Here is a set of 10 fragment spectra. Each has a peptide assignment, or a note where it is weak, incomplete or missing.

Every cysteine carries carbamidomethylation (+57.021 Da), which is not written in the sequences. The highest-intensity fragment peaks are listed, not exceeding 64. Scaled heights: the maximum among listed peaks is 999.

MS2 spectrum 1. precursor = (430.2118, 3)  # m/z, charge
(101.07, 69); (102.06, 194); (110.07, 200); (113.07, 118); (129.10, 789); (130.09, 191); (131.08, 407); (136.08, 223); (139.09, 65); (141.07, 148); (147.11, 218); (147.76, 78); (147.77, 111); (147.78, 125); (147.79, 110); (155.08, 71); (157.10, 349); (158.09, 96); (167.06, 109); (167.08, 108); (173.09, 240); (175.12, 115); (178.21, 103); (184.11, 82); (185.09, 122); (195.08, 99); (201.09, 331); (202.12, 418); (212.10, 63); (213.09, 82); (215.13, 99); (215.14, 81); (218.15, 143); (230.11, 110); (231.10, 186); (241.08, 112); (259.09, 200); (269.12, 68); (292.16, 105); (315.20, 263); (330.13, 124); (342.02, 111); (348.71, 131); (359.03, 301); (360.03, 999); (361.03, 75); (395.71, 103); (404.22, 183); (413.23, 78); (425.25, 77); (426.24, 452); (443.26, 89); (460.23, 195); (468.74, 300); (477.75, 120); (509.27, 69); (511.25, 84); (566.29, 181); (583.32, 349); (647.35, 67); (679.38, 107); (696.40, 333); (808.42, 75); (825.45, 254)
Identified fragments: none
Assignment: unidentified

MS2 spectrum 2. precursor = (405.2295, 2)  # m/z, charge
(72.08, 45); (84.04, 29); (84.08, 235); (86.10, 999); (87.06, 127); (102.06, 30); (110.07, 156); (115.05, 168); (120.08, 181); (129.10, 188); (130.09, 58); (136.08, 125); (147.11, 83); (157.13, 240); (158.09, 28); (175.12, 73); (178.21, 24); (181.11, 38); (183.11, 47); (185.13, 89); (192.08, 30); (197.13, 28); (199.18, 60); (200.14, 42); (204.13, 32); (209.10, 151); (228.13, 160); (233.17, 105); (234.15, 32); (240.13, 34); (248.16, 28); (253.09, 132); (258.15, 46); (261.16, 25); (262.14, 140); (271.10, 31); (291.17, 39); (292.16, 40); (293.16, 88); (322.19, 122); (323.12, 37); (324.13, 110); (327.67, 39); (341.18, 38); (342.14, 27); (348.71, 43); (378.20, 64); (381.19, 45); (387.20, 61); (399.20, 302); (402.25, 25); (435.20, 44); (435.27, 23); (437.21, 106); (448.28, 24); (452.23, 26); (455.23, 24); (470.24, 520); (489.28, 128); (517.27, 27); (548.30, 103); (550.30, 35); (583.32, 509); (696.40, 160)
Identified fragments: immonium K-NH3 84.08, immonium L/I 86.10, immonium H 110.07, y1-H2O+ 129.10, y1-NH3+ 130.09, y1+ 147.11, internal IA-CO 157.13, internal AH-CO 181.11, internal IA 185.13, internal AH 209.10, internal HD 253.09, y2+ 262.14, y5++ 292.16, internal IAH 322.19, internal AHD 324.13, y6++ 348.71, y3-H2O+ 381.19, y3+ 399.20, internal LIAH 435.27, internal IAHD 437.21, y4-H2O+ 452.23, y4+ 470.24, y5+ 583.32, y6+ 696.40
Assignment: [Acetyl]-ALIAHDK
Certainty: 0.99
Mods: acetylation on the N-terminus
Backbone bonds with an ion: 6 of 6
Order not shown by the fragments: none

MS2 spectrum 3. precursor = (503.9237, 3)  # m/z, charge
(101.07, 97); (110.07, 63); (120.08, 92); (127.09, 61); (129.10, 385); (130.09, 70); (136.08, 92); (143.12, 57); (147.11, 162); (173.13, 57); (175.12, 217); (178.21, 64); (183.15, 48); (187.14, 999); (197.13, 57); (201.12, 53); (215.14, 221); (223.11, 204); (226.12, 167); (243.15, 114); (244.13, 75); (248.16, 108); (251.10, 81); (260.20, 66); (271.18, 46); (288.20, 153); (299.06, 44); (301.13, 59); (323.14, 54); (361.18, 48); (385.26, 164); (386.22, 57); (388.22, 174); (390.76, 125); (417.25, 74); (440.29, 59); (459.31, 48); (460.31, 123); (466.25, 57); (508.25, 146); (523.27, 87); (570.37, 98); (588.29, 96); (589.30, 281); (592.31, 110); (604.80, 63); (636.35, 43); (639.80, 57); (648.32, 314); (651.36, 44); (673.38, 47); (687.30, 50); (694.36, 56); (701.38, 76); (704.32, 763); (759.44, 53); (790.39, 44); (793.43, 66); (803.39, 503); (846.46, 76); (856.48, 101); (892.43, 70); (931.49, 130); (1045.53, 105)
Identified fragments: immonium Y 136.08, internal LS-CO 173.13, y1+ 175.12, a2+ 187.14, b2-H2O+ 197.13, internal LS 201.12, b2+ 215.14, internal SY-CO 223.11, internal NK 243.15, internal SY 251.10, y2-NH3+ 271.18, y2+ 288.20, y3+ 417.25, y8++ 466.25, y9++ 523.27, y5+ 589.30, y10++ 604.80, y11-NH3++ 639.80, y11++ 648.32, y6-NH3+ 687.30, y6+ 704.32, y7+ 803.39, y8+ 931.49, y9+ 1045.53
Assignment: TLSYNKVN[Deamidated]GDEIR
Certainty: 0.99
Mods: deamidation on N8
Backbone bonds with an ion: 10 of 12
Order not shown by the fragments: T1-L2, G9-D10

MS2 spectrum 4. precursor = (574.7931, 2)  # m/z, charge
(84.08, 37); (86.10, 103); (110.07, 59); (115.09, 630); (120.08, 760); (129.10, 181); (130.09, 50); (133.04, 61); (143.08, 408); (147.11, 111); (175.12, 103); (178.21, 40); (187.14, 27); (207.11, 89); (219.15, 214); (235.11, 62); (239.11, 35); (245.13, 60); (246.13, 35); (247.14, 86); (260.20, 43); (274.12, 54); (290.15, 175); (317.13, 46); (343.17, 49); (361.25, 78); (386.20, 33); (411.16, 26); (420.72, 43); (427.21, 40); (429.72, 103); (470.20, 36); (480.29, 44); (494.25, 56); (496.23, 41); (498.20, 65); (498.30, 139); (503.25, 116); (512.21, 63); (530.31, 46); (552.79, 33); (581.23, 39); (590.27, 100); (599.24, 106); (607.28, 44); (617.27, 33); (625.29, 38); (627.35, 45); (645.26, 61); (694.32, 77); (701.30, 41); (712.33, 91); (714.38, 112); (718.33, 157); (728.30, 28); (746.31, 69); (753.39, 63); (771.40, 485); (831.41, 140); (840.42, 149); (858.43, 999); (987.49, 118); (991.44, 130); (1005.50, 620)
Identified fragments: immonium K-NH3 84.08, immonium L/I 86.10, immonium H 110.07, immonium F 120.08, y1-H2O+ 129.10, y1-NH3+ 130.09, y1+ 147.11, internal FS-CO 207.11, internal FS 235.11, internal HT 239.11, y2+ 260.20, y3+ 361.25, y7++ 386.20, internal GSEH 411.16, y8-H2O++ 420.72, y8++ 429.72, y4-H2O+ 480.29, y9-H2O++ 494.25, y4+ 498.30, y9++ 503.25, y5+ 627.35, y6+ 714.38, y7-H2O+ 753.39, y7+ 771.40, y8-H2O+ 840.42, y8+ 858.43, y9-H2O+ 987.49, y9+ 1005.50
Assignment: [Acetyl]-VFSGSEHTLK selected as M+2
Certainty: 0.90
Mods: acetylation on the N-terminus
Backbone bonds with an ion: 9 of 9
Order not shown by the fragments: none

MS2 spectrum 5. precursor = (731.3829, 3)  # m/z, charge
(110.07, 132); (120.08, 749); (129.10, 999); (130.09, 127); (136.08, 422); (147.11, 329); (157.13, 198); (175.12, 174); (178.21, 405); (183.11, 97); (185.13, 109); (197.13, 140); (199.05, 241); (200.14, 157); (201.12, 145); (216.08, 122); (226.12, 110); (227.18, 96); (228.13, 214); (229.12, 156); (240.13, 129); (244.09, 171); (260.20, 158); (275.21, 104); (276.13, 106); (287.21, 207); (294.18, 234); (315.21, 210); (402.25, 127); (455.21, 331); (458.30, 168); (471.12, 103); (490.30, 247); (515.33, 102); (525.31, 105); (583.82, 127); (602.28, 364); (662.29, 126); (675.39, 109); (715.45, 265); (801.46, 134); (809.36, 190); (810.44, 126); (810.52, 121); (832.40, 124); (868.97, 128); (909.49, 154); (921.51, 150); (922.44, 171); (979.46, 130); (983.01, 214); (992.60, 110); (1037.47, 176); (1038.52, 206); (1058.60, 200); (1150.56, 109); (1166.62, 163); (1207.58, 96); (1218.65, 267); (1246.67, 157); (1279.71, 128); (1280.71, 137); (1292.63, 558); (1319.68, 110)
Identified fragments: immonium F 120.08, y1-H2O+ 129.10, y1-NH3+ 130.09, y1+ 147.11, y3++ 197.13, y2+ 294.18, y4+ 490.30, y10++ 583.82, y6+ 675.39, y15++ 868.97, y8+ 909.49, y17++ 983.01, y9+ 1038.52, y10+ 1166.62, y11+ 1279.71, y11+ iso1 1280.71
Assignment: [Acetyl]-AINNTENIIKESFNAPVFK selected as M+1
Certainty: 0.85
Not ruled out: [Acetyl]-AIN[Deamidated]NTENIIKESFNAPVFK - 0.05
Mods: acetylation on the N-terminus
Backbone bonds with an ion: 11 of 18
Order not shown by the fragments: A1-I2, T5-I8, S12-F13, N14-A15

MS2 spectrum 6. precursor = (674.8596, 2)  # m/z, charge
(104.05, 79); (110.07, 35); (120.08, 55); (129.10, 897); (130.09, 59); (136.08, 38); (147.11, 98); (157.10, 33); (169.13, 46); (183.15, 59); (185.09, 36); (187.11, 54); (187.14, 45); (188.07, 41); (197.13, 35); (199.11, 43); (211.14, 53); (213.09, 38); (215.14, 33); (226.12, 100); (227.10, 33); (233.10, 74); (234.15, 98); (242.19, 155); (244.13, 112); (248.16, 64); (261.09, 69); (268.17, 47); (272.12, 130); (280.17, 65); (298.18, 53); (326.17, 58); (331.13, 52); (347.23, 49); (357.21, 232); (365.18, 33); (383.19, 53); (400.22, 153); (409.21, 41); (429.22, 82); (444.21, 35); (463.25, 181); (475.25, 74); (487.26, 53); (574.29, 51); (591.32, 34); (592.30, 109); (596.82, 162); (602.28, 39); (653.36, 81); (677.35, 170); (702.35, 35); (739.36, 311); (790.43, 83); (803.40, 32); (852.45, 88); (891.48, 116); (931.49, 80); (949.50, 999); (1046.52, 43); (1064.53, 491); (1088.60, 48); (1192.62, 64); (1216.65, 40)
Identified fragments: immonium F 120.08, y1-H2O+ 129.10, y1-NH3+ 130.09, y1+ 147.11, internal PI-CO 183.15, internal DP-CO 185.09, internal PI 211.14, internal DP 213.09, internal KD 244.13, y2+ 248.16, internal DPI 326.17, y4+ 463.25, y8++ 475.25, internal PIFE 487.26, y5-H2O+ 574.29, y5+ 592.30, y10++ 596.82, internal PIFESQ 702.35, y6+ 739.36, y7+ 852.45, y8-H2O+ 931.49, y8+ 949.50, y9-H2O+ 1046.52, y9+ 1064.53, y10+ 1192.62
Assignment: [Acetyl]-IKDPIFESQTK selected as M+1
Certainty: 0.90
Mods: acetylation on the N-terminus
Backbone bonds with an ion: 9 of 10
Order not shown by the fragments: S8-Q9

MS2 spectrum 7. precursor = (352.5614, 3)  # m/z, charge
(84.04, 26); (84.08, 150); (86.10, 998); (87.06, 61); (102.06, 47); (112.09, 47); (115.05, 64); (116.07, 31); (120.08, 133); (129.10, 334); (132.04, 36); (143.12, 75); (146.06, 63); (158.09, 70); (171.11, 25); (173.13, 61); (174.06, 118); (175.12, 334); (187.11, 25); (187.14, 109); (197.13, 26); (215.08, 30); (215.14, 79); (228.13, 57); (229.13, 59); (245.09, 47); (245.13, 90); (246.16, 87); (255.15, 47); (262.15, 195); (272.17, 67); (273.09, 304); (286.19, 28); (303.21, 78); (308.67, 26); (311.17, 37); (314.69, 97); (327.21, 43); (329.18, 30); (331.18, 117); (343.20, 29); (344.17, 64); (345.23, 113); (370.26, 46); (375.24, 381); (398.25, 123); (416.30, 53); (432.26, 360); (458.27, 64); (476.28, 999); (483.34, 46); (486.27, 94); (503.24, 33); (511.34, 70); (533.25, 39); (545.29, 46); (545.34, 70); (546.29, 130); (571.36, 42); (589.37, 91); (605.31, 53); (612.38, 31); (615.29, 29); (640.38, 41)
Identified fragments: immonium K-NH3 84.08, immonium L/I 86.10, immonium N 87.06, immonium R-NH3 112.09, a1+ 143.12, y1-NH3+ 158.09, b1+ 171.11, y1+ 175.12, y2-NH3+ 245.13, y2+ 262.15, y3+ 375.24, y4+ 432.26, y5+ 545.34
Assignment: [Acetyl]-KILNLGLSR
Certainty: 0.90
Mods: acetylation on the N-terminus
Backbone bonds with an ion: 6 of 8
Order not shown by the fragments: I2-N4

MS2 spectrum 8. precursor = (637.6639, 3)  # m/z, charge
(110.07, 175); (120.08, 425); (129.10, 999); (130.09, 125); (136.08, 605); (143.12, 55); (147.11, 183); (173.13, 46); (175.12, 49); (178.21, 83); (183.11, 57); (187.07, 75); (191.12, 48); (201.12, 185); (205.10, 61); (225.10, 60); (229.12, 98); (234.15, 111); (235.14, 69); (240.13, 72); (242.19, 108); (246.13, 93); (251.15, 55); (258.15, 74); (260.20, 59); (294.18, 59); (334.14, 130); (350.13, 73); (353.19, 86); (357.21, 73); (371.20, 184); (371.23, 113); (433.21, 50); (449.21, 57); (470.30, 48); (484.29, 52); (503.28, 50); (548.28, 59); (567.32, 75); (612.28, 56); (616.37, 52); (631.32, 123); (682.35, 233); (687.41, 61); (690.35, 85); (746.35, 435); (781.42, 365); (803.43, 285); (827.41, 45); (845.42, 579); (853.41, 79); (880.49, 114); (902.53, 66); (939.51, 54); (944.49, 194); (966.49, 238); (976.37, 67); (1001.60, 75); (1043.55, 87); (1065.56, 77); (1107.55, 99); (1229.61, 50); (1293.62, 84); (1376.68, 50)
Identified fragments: immonium H 110.07, immonium F 120.08, y1-H2O+ 129.10, y1-NH3+ 130.09, immonium Y 136.08, y1+ 147.11, internal GE 187.07, internal EV-CO 201.12, internal FG 205.10, internal HS 225.10, internal EV 229.12, y2+ 234.15, internal KE-H2O 240.13, b2+ 242.19, internal LH 251.15, internal KE 258.15, internal FGE 334.14, internal GEY 350.13, y3-H2O+ 353.19, internal KEV 357.21, y3+ 371.20, b3+ 371.23, internal EVFG 433.21, internal GEYV 449.21, b4+ 470.30, y4+ 484.29, y5-CH4SO+ 567.32, y5+ 631.32, y6-CH4SO+ 682.35, y6+ 746.35, y7-CH4SO+ 781.42, b7+ 803.43, y7-H2O+ 827.41, y7+ 845.42, y8-CH4SO+ 880.49, y8+ 944.49, b8+ 966.49, y9-CH4SO+ 1043.55, b9+ 1065.56, y9+ 1107.55, y11-CH4SO+ 1229.61, y11+ 1293.62, y12-CH4SO+ 1376.68
Assignment: LKEVFGEYVVDM[Oxidation]LHSK selected as M+1
Certainty: 0.99
Mods: oxidation on M12
Backbone bonds with an ion: 13 of 15
Order not shown by the fragments: L1-K2, G6-E7

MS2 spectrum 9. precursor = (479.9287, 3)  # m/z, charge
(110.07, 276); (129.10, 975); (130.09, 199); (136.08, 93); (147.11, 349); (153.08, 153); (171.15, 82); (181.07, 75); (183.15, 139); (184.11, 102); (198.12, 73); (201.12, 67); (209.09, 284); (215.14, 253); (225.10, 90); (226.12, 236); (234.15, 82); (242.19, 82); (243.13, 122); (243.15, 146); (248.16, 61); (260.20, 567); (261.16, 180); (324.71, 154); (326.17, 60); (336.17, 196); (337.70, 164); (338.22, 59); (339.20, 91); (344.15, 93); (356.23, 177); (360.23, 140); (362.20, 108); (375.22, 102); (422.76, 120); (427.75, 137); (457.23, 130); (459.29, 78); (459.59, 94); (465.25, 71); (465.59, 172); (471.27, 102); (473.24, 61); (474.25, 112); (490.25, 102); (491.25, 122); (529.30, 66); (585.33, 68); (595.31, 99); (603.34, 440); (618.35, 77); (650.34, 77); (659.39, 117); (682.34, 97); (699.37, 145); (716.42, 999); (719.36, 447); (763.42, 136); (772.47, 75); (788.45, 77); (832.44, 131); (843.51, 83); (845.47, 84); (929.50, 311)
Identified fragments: immonium H 110.07, y1-H2O+ 129.10, y1-NH3+ 130.09, y1+ 147.11, y2+ 248.16, internal PID 326.17, y3+ 362.20, y8++ 465.25, y4-H2O+ 473.24, y4+ 491.25, y9++ 529.30, b10++ 595.31, internal PIDLEN 682.34, y6+ 719.36, y7+ 832.44, y8+ 929.50
Assignment: [Acetyl]-HSIKPIDLENTK selected as M+1
Certainty: 0.90
Mods: acetylation on the N-terminus
Backbone bonds with an ion: 8 of 11
Order not shown by the fragments: H1-I3, D7-L8

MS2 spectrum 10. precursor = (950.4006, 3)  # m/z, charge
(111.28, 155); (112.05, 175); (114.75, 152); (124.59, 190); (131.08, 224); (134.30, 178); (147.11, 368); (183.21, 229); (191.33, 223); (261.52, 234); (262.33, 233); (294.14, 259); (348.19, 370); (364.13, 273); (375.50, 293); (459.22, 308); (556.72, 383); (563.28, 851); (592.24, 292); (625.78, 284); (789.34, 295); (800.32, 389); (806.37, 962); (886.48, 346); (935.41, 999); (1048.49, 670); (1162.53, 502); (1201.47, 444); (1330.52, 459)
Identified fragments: none
Assignment: no confident match

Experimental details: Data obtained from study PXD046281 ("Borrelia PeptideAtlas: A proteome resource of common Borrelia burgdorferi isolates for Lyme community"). Sample origin: Borreliella burgdorferi. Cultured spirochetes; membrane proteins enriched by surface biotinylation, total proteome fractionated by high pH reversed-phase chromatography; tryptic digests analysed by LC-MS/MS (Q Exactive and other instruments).